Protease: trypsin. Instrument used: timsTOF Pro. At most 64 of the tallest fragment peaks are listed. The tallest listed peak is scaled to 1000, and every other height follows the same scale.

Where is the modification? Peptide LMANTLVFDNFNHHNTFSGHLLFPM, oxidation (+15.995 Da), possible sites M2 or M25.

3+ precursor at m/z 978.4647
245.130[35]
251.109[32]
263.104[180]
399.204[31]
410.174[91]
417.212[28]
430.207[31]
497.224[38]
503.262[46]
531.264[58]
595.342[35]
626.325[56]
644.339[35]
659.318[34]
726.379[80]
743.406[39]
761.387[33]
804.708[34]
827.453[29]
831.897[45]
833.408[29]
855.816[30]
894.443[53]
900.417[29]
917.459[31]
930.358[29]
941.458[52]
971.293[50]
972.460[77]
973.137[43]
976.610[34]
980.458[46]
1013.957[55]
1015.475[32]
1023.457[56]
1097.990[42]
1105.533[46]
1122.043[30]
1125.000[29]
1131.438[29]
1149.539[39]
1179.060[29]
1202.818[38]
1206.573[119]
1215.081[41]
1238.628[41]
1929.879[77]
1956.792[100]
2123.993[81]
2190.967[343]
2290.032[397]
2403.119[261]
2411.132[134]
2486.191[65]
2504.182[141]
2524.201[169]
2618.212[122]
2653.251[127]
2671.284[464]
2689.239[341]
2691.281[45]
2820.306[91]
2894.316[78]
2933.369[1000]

Checked against y18 at 2190.967, y19 at 2290.032 and b23 at 2671.284: M25 fits, no fit for M2. The modified residue is M25: LMANTLVFDNFNHHNTFSGHLLFPM[Oxidation].

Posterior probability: 98%
Interpreted peaks: b2 = 245.130, y2 = 263.104, y3 = 410.174, b4 = 430.207, a5 = 503.262, b5 = 531.264, b6-H2O = 626.325, b6 = 644.339, b7-NH3 = 726.379, b7 = 743.406, y8 = 917.459, parent-H2O^3 = 972.460, y17-NH3^2 = 1013.957, b20^2 = 1149.539, y18 = 2190.967, y19 = 2290.032, y20 = 2403.119, b21 = 2411.132, y21-H2O = 2486.191, y21 = 2504.182, b22 = 2524.201, y22 = 2618.212, b23-H2O = 2653.251, b23 = 2671.284, y23 = 2689.239, y24 = 2820.306, parent = 2933.369